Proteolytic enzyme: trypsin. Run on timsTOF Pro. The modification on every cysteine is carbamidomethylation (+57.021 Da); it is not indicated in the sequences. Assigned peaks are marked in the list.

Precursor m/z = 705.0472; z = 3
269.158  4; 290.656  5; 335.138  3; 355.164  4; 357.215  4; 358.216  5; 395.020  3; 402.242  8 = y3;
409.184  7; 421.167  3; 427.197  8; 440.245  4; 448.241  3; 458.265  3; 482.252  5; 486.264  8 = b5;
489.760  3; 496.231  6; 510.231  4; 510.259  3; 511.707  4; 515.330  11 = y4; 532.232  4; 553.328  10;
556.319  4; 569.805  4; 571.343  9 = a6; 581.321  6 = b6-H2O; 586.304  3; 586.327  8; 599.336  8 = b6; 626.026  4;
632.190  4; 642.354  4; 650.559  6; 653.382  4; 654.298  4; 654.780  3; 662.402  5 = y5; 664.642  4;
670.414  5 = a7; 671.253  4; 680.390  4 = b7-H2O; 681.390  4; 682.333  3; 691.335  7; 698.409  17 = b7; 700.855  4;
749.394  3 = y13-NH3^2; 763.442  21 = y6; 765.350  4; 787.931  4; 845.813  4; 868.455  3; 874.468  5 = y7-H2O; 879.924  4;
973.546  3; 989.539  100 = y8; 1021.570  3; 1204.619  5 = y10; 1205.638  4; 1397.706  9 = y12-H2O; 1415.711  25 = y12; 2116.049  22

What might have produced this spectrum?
{"VELGSLVPNSQPETFINIR": 0.99}

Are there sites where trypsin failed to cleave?
No missed sites.

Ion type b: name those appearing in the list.
b5, b6 and b7.